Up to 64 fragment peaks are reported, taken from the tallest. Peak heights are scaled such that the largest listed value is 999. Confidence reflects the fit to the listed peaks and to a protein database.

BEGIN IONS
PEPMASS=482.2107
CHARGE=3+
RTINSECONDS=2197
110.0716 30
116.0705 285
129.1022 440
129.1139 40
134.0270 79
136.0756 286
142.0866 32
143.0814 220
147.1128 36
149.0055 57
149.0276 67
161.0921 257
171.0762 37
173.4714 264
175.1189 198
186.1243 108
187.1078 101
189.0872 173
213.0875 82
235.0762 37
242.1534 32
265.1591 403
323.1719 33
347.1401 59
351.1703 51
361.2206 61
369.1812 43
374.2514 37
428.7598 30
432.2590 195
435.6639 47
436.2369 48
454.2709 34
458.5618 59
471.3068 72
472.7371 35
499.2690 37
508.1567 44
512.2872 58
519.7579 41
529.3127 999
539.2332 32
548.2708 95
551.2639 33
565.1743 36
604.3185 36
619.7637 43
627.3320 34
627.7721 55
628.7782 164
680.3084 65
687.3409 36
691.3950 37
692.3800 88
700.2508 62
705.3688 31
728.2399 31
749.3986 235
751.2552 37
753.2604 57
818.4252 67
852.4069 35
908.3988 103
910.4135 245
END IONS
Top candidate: STC[+58.0055]GKC[+58.0055]GYPAK[+58.0055]R
Confidence in the match: leaning, 75%
Lower-ranked matches: nothing close
Measured neutral mass: 1443.610 Da
Ions assigned: 175.1189: y1 | 361.2206: y2 | 432.2590: y3 | 529.3127: y4 | 265.1591: y4^2 | 692.3800: y5 | 749.3986: y6 | 910.4135: y7 | 519.7579: y8^2 | 548.2708: y9^2 | 628.7782: y10^2 | 189.0872: b2 | 753.2604: b7 | 512.2872: y4-NH3 | 171.0762: b2-H2O | 161.0921: a2 | 186.1243: internal-GK | 347.1401: internal-C[+58.0055]GK | 508.1567: internal-C[+58.0055]GKC[+58.0055] | 129.1139: R immonium | 136.0756: Y immonium

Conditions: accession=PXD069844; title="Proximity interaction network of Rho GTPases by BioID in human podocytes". The sample was sourced from Homo sapiens. Sample conditions: material: immortalized podocytes, streptavidin pulldown; treatment: BioID bait Rac1; genotype: wild type. The proteins were cleaved with trypsin. Tandem mass spectra were obtained on Orbitrap Fusion.